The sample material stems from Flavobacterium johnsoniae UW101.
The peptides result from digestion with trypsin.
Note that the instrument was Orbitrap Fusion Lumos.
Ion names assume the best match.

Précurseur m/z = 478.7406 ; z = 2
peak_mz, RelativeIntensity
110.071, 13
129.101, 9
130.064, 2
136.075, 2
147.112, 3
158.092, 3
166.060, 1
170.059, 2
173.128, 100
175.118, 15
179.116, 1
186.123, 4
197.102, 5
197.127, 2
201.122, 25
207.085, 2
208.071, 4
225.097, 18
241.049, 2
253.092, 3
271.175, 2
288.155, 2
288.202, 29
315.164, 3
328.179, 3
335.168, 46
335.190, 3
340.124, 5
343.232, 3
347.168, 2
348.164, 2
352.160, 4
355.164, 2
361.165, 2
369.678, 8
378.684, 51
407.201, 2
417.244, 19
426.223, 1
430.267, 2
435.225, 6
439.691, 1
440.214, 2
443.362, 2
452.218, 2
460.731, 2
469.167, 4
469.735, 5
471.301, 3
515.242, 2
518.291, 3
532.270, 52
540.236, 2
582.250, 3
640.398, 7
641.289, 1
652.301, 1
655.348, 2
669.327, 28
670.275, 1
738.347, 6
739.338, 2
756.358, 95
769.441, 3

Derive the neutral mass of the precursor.
Using (m/z − 1.00728) × 2, the mass is 955.467 Da.

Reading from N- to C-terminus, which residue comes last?
It is arginine (R).

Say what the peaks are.
110.07 [imm H], 158.09 [y1-NH3], 173.13 [a2], 175.12 [y1], 197.10 [internal-SH-CO], 201.12 [b2], 207.09 [internal-SH-H2O], 225.10 [internal-SH], 253.09 [internal-HD], 271.18 [y2-NH3], 288.16 [b3], 288.20 [y2], 335.17 [y5^2], 340.12 [internal-SHD], 369.68 [y6-H2O^2], 378.68 [y6^2], 407.20 [b4-H2O], 417.24 [y3], 426.22 [y7-H2O^2], 435.23 [y7^2], 469.17 [internal-SHDE], 469.74 [parent-H2O^2], 515.24 [y4-NH3], 532.27 [y4], 540.24 [b5], 652.30 [y5-NH3], 669.33 [y5], 738.35 [y6-H2O], 739.34 [y6-NH3], 756.36 [y6]

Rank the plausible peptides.
SLSHDELR
Chance of being right: 99%
Not ruled out: n/a

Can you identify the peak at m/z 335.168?
m/z 335.168 is identified as y5^2, representing the last 5 residues (HDELR), charge 2+.